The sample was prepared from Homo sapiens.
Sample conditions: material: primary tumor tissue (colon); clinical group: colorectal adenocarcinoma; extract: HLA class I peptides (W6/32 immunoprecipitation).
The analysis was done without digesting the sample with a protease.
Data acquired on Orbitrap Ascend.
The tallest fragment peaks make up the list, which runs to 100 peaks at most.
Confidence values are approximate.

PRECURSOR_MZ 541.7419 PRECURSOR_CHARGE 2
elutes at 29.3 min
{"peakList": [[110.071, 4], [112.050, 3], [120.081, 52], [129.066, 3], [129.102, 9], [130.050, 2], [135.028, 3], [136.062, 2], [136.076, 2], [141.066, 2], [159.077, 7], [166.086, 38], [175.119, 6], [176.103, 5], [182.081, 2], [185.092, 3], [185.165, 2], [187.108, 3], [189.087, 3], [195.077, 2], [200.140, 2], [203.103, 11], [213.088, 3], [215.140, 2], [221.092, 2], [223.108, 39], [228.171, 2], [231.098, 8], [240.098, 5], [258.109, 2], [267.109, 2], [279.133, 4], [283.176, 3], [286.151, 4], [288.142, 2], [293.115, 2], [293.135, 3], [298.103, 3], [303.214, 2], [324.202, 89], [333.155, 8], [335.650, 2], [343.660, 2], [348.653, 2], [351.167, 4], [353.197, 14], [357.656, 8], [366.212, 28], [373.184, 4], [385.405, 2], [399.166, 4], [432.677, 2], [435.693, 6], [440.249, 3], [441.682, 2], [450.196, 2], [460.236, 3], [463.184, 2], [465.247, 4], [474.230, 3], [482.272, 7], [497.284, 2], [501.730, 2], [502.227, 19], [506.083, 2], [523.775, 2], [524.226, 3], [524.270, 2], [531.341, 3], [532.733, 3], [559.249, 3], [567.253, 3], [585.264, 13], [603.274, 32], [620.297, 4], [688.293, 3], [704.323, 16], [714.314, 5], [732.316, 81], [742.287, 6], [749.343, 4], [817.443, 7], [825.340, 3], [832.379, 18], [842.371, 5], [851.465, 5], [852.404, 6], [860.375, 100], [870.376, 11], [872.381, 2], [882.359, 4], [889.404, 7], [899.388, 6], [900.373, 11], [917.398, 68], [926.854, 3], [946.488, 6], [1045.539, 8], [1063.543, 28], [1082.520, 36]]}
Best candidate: RESETEQGF
Chance of being right: 99%
Chemical formula: C44H67N13O19 | Calculated monoisotopic mass: 1081.4676 Da | Precursor error: +1.5 ppm | Explained intensity: 58% | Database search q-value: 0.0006 | Protein match: Endoplasmic reticulum membrane sensor NFE2L1 (NFE2L1, Q14494) | Residues: 141-149 | Precursor neutral mass: 1081.469 Da
Peaks accounted for: 120.08 imm F | 166.09 y(1) | 203.10 int ET-CO | 213.09 int ET-H2O | 223.11 y(2) | 231.10 int ET | 240.10 int EQ-H2O | 258.11 int EQ | 286.15 b(2) | 293.14 b(5)-H2O(2+) | 333.16 y(3)-H2O | 351.17 y(3) | 357.66 b(6)-H2O(2+) | 373.18 b(3) | 450.20 b(8)-H2O(2+) | 463.18 y(4)-NH3 | 474.23 a(4) | 502.23 b(4) | 532.73 precursor-H2O(2+) | 585.26 b(5)-H2O | 603.27 b(5) | 704.32 a(6) | 732.32 b(6) | 832.38 a(7) | 842.37 b(7)-H2O | 860.38 b(7) | 889.40 a(8) | 899.39 b(8)-H2O | 900.37 b(8)-NH3 | 917.40 b(8)